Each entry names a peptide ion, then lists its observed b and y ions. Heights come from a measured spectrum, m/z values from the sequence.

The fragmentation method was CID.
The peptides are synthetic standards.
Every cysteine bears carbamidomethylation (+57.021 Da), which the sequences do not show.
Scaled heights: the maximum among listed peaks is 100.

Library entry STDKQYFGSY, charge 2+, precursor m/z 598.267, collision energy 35
182.0812	41	y1
189.0870	5	b2
269.1132	21	y2
280.6374	1	b5^2
304.1139	2	b3
326.1347	29	y3
432.2089	9	b4
435.7032	1	b7^2
464.2140	8	b8^2
473.2031	48	y4
504.2271	2	y8^2
507.7300	56	b9^2
554.7509	3	y9^2
560.2675	15	b5
636.2664	18	y5
723.3308	65	b6
764.3250	10	y6
870.3992	100	b7
892.4199	10	y7
927.4207	33	b8
1007.4469	33	y8
1014.4527	76	b9
1108.4945	1	y9

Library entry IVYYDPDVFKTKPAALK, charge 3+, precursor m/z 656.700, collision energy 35
213.1598	3	b2
250.1656	1	y5^2
260.1969	1	y2
314.2130	1	y6^2
331.2340	1	y3
364.7369	1	y7^2
376.2231	1	b3
402.2711	1	y4
428.7844	1	y8^2
499.3239	1	y5
502.3186	1	y9^2
539.2864	1	b4
551.8528	2	y10^2
609.3663	1	y11^2
620.8160	1	b10^2
627.4188	1	y6
671.3399	1	b11^2
715.4061	6	y13^2
728.4665	1	y7
735.3874	1	b12^2
751.3661	1	b6
783.9138	1	b13^2
796.9377	15	y14^2
819.4323	1	b14^2
856.5615	1	y8
866.3931	1	b7
878.4694	100	y15^2
911.4929	1	b16^2
928.0037	5	y16^2
965.4615	1	b8
1003.6299	1	y9
1102.6982	1	y10
1112.5299	1	b9
1217.7252	1	y11
1314.7780	1	y12

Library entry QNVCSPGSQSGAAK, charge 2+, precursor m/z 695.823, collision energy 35
218.1499	3	y2
243.1088	6	b2
289.1870	1	y3
342.1772	14	b3
346.2085	3	y4
353.1799	1	y8^2
401.7063	1	y9^2
433.2405	9	y5
445.2223	1	y10^2
502.2079	10	b4
525.2377	17	y11^2
561.2991	6	y6
574.7719	5	y12^2
589.2399	10	b5
631.7933	2	y13^2
648.3311	6	y7
705.3526	5	y8
743.3141	1	b7
802.4053	100	y9
830.3461	1	b8
889.4374	52	y10
958.4047	2	b9
1045.4368	1	b10
1049.4680	34	y11
1102.4583	1	b11
1148.5365	11	y12
1173.4954	3	b12
1244.5325	2	b13
1262.5793	1	y13